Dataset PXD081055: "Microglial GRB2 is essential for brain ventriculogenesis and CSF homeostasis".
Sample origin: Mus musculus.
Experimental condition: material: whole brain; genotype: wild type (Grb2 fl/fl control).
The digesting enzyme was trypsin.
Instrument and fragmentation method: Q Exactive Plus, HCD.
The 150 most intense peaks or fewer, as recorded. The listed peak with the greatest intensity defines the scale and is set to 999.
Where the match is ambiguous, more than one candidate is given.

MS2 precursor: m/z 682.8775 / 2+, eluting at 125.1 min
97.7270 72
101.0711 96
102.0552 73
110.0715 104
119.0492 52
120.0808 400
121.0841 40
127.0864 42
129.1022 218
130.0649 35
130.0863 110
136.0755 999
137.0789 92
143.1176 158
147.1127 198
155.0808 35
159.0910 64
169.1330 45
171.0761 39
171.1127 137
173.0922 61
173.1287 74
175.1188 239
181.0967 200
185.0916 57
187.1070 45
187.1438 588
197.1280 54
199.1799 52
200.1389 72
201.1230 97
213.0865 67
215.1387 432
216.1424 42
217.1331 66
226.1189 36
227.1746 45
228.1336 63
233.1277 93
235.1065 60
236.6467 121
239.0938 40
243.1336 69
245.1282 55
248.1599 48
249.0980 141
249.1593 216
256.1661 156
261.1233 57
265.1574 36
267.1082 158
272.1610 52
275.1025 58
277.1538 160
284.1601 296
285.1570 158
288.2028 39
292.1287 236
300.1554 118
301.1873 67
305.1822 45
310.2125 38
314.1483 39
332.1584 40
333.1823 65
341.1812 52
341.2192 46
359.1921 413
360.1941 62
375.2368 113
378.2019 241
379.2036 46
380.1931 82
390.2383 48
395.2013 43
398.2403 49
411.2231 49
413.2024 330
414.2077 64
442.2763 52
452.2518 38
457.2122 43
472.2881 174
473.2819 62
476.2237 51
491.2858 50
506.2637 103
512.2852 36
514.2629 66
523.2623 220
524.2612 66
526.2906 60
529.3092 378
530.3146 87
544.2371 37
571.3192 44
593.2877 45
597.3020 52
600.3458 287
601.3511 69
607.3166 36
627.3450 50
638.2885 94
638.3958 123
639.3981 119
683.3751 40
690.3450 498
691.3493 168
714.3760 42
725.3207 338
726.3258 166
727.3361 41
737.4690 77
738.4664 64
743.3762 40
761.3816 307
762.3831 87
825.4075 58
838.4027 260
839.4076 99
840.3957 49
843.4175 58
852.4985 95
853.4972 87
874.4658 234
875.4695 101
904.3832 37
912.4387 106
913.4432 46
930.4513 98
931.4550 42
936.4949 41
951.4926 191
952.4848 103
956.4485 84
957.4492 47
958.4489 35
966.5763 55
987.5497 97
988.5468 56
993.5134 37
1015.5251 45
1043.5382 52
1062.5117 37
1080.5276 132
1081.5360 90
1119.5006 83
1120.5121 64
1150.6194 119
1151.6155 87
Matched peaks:
147.1127	y1
359.1921	y3
506.2637	y4
593.2877	y5
690.3450	y6
761.3816	y7
874.4658	y8
987.5497	y9
1150.6194	y10
215.1387	b2
378.2019	b3
491.2858	b4
129.1022	y1-H2O
130.0863	y1-NH3
341.1812	y3-H2O
743.3762	y7-H2O
197.1280	b2-H2O
187.1438	a2
314.1483	int PSF-H2O
332.1584	int PSF
390.2383	int LYL
544.2371	int PSFPD
120.0808	F immonium
136.0755	Y immonium
121.0841	F immonium isotope
137.0789	Y immonium isotope
216.1424	b2 isotope
360.1941	y3 isotope
379.2036	b3 isotope
691.3493	y6 isotope
762.3831	y7 isotope
875.4695	y8 isotope
988.5468	y9 isotope
1151.6155	y10 isotope
First choice: TLYLLAPSFPDK [0.99]
PTMs: none
Molecular formula: C66H101N13O18
Calculated monoisotopic mass: 1363.7388 Da
Intensity explained: 37%
Backbone bonds with an ion: 9 of 11
Measured neutral mass: 1363.740 Da